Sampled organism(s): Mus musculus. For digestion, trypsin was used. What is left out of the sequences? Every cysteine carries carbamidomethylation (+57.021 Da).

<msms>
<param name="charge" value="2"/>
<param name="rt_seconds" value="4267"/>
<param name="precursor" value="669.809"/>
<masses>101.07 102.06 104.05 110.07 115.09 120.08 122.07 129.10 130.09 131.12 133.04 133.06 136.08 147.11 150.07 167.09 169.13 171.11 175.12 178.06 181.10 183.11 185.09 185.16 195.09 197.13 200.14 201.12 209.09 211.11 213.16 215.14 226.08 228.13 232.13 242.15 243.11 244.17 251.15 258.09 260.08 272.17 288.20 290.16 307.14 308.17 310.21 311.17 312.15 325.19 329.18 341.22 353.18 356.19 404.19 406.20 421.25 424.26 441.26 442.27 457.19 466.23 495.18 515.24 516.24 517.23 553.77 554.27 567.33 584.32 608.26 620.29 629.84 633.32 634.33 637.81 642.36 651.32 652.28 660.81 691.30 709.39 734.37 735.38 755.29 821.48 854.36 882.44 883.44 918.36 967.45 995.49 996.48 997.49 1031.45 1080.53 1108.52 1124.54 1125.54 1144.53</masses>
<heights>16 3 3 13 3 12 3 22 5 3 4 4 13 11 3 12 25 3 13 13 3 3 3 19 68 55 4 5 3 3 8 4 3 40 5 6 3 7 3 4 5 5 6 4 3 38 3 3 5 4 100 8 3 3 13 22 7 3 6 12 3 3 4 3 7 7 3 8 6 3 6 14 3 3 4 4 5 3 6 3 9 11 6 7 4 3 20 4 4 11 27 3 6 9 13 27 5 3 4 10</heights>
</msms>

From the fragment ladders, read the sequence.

Precursor (2+) at m/z 669.809: neutral mass 1337.603 Da.

y ions in order from the C-terminus, measured from water plus a proton (19.018):
y1 175.12: +156.10 = R
y3 495.18: +320.06 = perhaps C(+57.02) + C(+57.02)
y4 608.26: +113.08 = L/I
y5 755.29: +147.03 = M(+15.99)
y6 918.36: +163.07 = Y
y7 1031.45: +113.09 = L/I
y8 1144.53: +113.08 = L/I
Step from the last y ion to MH+: 194.08 = possibly G + H

b fragments, read from the N-terminus, starting with one proton (1.007):
b2 195.09: +194.08 = possibly G + H
b3 308.17: +113.08 = L/I
b4 421.25: +113.08 = L/I
b5 584.32: +163.07 = Y

The steps fix {194.08}LLYM[+15.9949]L{320.06}R, where a mass stands for residues that they leave open. I and L are not distinguished.

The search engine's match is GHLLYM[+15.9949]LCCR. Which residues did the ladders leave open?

Gap 194.08 -> GH (194.080)
Gap 320.06 -> C[+57.0215]C[+57.0215] (320.061)
Total: 1337.604 Da calculated, 1337.603 Da from the precursor.

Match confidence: secure, 99%
Fragment ions:
104.05  immonium M
110.07  immonium H
133.04  immonium C(cam)
136.08  immonium Y
167.09  a2
175.12  y1
195.09  b2
290.16  b3-H2O
308.17  b3
421.25  b4
495.18  y3
584.32  b5
608.26  y4
637.81  prec-CH4SO^2
660.81  prec-H2O^2
691.30  y5-CH4SO
755.29  y5
854.36  y6-CH4SO
918.36  y6
967.45  y7-CH4SO
1031.45  y7
1080.53  y8-CH4SO
1144.53  y8